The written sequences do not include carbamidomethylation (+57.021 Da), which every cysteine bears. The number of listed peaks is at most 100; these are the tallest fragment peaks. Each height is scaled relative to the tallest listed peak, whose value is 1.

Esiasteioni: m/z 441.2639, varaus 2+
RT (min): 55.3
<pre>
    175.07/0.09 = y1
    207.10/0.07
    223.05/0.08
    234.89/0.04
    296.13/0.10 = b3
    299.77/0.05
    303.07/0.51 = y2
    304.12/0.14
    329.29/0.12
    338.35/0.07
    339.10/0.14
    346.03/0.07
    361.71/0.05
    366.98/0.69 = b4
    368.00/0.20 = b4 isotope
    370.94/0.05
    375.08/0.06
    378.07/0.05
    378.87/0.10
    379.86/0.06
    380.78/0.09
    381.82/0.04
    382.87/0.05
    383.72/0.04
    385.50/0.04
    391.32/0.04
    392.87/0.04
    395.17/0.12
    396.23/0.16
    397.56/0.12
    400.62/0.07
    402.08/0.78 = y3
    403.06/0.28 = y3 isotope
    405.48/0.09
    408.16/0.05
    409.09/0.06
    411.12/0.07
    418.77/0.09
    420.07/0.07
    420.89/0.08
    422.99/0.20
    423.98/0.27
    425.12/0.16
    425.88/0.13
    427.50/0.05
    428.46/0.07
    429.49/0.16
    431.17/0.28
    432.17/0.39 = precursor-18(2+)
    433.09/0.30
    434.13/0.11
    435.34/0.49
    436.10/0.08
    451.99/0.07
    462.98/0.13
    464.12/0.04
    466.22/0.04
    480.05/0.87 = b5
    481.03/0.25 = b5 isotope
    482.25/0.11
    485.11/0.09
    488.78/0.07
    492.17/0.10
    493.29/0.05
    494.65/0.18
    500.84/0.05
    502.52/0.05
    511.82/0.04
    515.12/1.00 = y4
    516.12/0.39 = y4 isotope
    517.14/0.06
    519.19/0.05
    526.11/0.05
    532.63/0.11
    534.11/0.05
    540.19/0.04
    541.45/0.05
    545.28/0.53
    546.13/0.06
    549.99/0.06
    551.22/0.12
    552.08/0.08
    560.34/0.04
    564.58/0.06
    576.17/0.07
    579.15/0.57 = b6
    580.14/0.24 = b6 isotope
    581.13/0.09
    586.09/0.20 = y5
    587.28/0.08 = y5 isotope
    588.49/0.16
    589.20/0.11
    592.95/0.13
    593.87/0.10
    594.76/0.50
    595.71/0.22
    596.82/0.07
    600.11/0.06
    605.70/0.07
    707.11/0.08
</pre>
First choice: (-17.03)-QIAALVQR (confidence 98%)
PTMs: cyclisation to pyroglutamate on the N-terminus
Formula: C39H68N12O11
Monoisotopic mass: 880.5131 Da
Intensity explained: 43%
Bonds covered: 5 of 7
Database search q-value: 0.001
Measured neutral mass: 880.513 Da
Residues whose order the peaks leave open: Q1-A3

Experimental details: The protease here was trypsin. Tandem mass spectra were obtained by CID. Low-resolution MS/MS; allow 0.5 m/z on fragment masses.